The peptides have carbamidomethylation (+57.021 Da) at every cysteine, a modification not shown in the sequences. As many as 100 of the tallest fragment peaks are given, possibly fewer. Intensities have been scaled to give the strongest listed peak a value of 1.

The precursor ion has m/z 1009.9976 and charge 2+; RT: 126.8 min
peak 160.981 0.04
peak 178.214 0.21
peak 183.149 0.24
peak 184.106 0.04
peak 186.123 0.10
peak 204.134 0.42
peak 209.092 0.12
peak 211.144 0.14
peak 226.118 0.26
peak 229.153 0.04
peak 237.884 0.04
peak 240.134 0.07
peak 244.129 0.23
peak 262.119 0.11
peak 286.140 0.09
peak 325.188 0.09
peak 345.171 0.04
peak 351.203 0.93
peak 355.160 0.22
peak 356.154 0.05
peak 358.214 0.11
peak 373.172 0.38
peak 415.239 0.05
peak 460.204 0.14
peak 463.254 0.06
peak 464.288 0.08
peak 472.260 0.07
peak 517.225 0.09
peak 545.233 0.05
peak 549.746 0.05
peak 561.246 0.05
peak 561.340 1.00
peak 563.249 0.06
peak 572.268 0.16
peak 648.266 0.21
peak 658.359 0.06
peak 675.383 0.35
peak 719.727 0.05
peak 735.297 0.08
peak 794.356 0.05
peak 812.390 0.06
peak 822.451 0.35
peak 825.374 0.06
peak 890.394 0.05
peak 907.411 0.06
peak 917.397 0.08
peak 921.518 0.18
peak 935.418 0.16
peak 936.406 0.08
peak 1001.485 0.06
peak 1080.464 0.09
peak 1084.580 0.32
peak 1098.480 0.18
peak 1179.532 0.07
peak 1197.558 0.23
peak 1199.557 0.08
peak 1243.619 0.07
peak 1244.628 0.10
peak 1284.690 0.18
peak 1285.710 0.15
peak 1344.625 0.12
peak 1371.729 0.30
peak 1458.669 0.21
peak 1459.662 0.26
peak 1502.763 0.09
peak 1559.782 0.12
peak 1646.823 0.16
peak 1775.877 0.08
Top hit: DKESGMSSLYVFNPIFGK
Confidence: 0.99
Formula: C92H139N21O28S | Precursor mass error: -0.6 ppm | Bond coverage: 14 of 17 | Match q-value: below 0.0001 | Protein match: ER membrane protein complex subunit 1 (EMC1, Q8N766) | Residues: 593-610 | Species: Homo sapiens
Fragment ions:
561.340: y5
351.203: y3
204.134: y2
373.172: b3
675.383: y6
822.451: y7
1084.580: y9
1371.729: y12
226.118: b2-H2O
1459.662: b13+i
183.149: int. PI-CO
1197.558: b11
244.129: b2
355.160: b3-H2O
1458.669: b13
648.266: b6
921.518: y8
1098.480: b10
1284.690: y11
1646.823: y15
935.418: b9
460.204: b4
211.144: int. PI
1344.625: b12
1559.782: y14
262.119: int. FN
358.214: int. PIF
186.123: y2-H2O
325.188: int. NPI
517.225: b5
1502.763: y13
1080.464: b10-H2O
735.297: b7
1775.877: y16
917.397: b9-H2O
464.288: y4
1179.532: b11-H2O
463.254: int. SLYV
658.359: y6-NH3
1001.485: precursor-NH3^2
549.746: b10^2

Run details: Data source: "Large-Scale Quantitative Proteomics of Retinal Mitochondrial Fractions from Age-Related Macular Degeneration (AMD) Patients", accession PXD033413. The sample under study is from Homo sapiens. Label-free quantitative proteomics of organelle (mitochondria)-enriched fractions of retinal pigment epithelium from human donor eyes, comparing donors without AMD (Minnesota Grading System stage 1) with donors with early AMD (stage 2). The aim is to find dysregulation of the RPE mitochondrial proteome during the transition from healthy aging to early AMD. Recorded for this sample: material: retinal pigment epithelium, organelle-enriched fraction; clinical group: early AMD (Minnesota Grading System stage 2). The digestion used trypsin. Instrument: Orbitrap Fusion Lumos.